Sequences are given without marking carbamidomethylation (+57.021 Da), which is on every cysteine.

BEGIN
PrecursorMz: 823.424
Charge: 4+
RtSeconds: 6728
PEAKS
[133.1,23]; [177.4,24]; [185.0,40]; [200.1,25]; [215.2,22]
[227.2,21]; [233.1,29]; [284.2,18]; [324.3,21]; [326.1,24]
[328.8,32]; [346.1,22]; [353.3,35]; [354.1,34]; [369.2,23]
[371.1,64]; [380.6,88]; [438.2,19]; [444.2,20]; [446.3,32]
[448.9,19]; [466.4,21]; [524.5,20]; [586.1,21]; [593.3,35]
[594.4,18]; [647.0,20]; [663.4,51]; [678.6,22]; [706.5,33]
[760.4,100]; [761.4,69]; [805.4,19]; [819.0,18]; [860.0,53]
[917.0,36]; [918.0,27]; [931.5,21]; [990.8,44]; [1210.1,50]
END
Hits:
1. TIHQLLLDDDFFDEIFRELGIPYEPVR	fairly confident, 90%
Modifications: none
Calculated mass: 3289.6659 Da
Explained intensity: 51%
Backbone bonds with an ion: 11 of 26
Protein: Multifunctional 2-oxoglutarate metabolism enzyme (kgd, A0R2B1)
Position in protein: 328-354
Residues whose order the peaks leave open: T1-I2, H3-L5, L7-F11, E14-G20, P25-R27
Fragment assignments: [(215.2, "b2"), (324.3, "a3"), (353.3, "y3-H2O"), (371.1, "y3"), (380.6, "y6++"), (593.3, "b5"), (594.4, "b5 iso1"), (663.4, "y5"), (706.5, "b6"), (760.4, "y6"), (860.0, "y14++"), (917.0, "y15++"), (931.5, "b23+++"), (990.8, "y16++"), (1210.1, "b20++")]

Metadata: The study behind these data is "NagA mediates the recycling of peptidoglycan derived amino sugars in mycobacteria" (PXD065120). Origin (species): Mycolicibacterium smegmatis. The sample: material: whole cells; medium: Middlebrook 7H9; time: mid-exponential phase (OD600 0.8); genotype: wild type. The protein sample was treated with trypsin for digestion. MS/MS acquired on Orbitrap Fusion. MS2 resolution: low (0.5 m/z tolerance).